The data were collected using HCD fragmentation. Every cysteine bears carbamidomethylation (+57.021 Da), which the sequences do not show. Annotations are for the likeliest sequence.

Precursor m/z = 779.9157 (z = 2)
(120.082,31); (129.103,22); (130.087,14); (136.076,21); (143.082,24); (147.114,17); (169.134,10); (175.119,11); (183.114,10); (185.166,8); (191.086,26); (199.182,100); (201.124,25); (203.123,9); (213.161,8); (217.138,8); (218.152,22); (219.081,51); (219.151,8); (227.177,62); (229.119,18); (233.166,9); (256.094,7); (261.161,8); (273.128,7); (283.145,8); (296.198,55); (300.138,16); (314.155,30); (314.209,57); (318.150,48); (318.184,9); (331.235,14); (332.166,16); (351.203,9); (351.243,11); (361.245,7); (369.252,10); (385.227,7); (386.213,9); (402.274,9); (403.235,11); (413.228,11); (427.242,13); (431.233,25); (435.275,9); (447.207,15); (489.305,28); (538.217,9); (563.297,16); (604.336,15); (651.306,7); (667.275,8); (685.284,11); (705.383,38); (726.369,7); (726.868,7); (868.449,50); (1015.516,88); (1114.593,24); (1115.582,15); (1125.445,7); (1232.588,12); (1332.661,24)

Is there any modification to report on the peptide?
No, none.

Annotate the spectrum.
120.08 = imm. F, 129.10 = y1-H2O+, 130.09 = y1-NH3+, 136.08 = imm. Y, 147.11 = y1+, 191.09 = internal-SM-CO, 199.18 = a2+, 201.12 = y2-NH3+, 218.15 = y2+, 219.08 = internal-SM, 227.18 = b2+, 296.20 = b3-H2O+, 300.14 = internal-SMV-H2O, 314.16 = internal-LSM-H2O, 314.21 = b3+, 318.15 = internal-SMV, 331.24 = y3+, 332.17 = internal-LSM, 402.27 = y4+, 427.24 = b4-H2O+, 431.23 = internal-LSMV, 489.31 = y5+, 604.34 = y6+, 705.38 = y7+, 868.45 = y8+, 1015.52 = y9+, 1114.59 = y10+, 1332.66 = y12+

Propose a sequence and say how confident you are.
1. ILSMVFYTDSAIAK, very high

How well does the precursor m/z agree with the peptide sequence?
Using the theoretical m/z of 779.9129, one obtains an error of +3.6 ppm.

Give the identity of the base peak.
Identity of m/z 199.182: a2+ - the first 2 residues (IL), charge 1+, minus CO.

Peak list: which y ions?
y1, y2, y3, y4, y5, y6, y7, y8, y9, y10 and y12.